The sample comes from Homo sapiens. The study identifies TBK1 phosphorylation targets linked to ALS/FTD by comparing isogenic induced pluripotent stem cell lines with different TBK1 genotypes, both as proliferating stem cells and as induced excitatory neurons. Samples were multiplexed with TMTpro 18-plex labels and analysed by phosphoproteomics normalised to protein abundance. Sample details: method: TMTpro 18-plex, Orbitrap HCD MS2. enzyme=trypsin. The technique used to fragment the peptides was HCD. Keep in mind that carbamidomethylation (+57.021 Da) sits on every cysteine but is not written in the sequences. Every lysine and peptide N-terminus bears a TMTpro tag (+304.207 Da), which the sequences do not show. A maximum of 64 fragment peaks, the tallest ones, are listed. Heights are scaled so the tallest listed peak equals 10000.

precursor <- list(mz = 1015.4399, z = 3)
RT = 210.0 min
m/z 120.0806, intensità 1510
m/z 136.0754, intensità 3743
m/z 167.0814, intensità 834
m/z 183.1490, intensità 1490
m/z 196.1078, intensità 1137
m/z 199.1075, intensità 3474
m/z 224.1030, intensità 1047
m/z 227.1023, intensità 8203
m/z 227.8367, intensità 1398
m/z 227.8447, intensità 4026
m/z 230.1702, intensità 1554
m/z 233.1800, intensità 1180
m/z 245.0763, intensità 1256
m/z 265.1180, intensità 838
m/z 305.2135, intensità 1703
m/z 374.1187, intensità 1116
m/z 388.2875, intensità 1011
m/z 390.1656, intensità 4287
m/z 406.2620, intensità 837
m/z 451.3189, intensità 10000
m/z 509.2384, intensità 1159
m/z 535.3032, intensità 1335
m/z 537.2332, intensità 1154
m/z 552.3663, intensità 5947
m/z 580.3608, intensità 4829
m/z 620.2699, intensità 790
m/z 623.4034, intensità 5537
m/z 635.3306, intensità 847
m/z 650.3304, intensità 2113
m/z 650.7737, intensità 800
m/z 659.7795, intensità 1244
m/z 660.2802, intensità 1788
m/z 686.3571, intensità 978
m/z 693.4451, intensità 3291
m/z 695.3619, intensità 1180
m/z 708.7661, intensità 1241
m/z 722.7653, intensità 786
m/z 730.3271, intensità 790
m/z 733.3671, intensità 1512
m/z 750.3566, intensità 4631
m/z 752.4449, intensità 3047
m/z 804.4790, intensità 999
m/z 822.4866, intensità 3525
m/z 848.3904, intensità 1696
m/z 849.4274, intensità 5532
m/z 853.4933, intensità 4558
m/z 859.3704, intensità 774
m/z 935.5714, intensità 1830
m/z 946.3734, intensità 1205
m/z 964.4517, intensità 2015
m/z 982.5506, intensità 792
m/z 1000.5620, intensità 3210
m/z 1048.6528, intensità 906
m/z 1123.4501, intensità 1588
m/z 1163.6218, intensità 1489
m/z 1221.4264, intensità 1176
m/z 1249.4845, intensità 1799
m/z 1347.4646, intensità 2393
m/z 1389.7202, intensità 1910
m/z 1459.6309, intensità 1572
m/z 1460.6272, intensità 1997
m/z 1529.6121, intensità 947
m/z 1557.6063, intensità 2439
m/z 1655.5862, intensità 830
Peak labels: 451.3189 (y1) | 227.1023 (int. PE) | 552.3663 (y2) | 623.4034 (y3) | 853.4933 (y5) | 390.1656 (int. PEY) | 136.0754 (imm Y) | 199.1075 (int. PE-CO) | 1000.5620 (y6) | 752.4449 (y4) | 1557.6063 (b11-H3PO4) | 1347.4646 (b9-H3PO4) | 650.3304 (b3) | 1389.7202 (y9) | 305.2135 (cleaved tag) | 848.3904 (b5-H3PO4) | 1123.4501 (b7-H3PO4) | 733.3671 (b4-H3PO4) | 120.0806 (imm F) | 1163.6218 (y7) | 535.3032 (b2) | 245.0763 (int. ED) | 946.3734 (b5) | 695.3619 (y9(2+)) | 1221.4264 (b7) | 537.2332 (int. PEYF) | 686.3571 (y9-H2O(2+)) | 406.2620 (b1) | 1655.5862 (b11) | 982.5506 (y6-H2O)
Likeliest peptide: TEDT[Phospho]DCDGS[Phospho]PLPEYFTEATK (prob. 99%)
PTMs: phosphorylation on T4 and phosphorylation on S9
Cleavages seen: 13 of 19
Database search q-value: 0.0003
Source protein: Tyrosine-protein phosphatase non-receptor type 13 (PTPN13, Q12923)
Protein positions: 2099-2118
Measured neutral mass: 3043.298 Da
Order not fixed by the main ion series: T4-D5, C6-D7, G8-L11, P12-E13